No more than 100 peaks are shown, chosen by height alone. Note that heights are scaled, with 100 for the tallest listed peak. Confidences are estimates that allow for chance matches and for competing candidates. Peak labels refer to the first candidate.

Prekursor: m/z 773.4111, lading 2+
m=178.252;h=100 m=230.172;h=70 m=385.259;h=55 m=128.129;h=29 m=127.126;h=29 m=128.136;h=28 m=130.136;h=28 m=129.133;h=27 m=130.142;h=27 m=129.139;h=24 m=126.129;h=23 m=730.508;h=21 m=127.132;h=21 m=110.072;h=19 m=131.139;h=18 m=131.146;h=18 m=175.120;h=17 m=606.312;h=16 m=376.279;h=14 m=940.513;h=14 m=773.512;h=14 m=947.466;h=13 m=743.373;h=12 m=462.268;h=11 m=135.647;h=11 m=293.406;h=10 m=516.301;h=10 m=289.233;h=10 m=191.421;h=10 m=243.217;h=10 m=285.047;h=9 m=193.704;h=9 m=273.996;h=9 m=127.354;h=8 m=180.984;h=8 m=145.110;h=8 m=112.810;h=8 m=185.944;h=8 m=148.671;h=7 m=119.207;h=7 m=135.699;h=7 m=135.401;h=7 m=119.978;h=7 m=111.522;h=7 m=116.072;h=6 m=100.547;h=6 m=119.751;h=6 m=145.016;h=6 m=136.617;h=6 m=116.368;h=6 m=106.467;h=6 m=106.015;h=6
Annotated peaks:
| m/z | ion |
|---|---|
| 175.120 | y1 |
| 385.259 | y3 |
| 940.513 | y8 |
| 606.312 | b3 |
| 743.373 | b4 |
| 947.466 | b6 |
| 110.072 | immonium H |
| 230.172 | intact tag |
| 126.129 | reporter |
| 127.126 | reporter |
| 127.132 | reporter |
| 128.129 | reporter |
| 128.136 | reporter |
| 129.133 | reporter |
| 129.139 | reporter |
| 130.136 | reporter |
| 130.142 | reporter |
| 131.139 | reporter |
| 131.146 | reporter |
First choice: (tmt)-FNDHFGVDPIR
Probability correct: 98%
Theoretical neutral mass: 1544.7939 Da
Precursor error: +8.9 ppm
Explained intensity: 56%
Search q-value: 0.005
Protein match: Penicillin-binding protein 1A (Dhaf_0235, B8G0N4)
Protein positions: 109-119
Precursor neutral mass: 1544.808 Da
Residues the ladder does not order: F1-D3, F5-G6, V7-D8, P9-I10

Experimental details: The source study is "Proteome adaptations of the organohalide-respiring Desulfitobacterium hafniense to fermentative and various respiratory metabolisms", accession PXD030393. The sample was taken from Desulfitobacterium hafniense DCB-2. Sample conditions: strain: DCB-2; material: cells; extract: OFF-Gel peptide fraction; fraction: 04. Proteolysis was carried out with trypsin. Acquired on Orbitrap Fusion Lumos with HCD.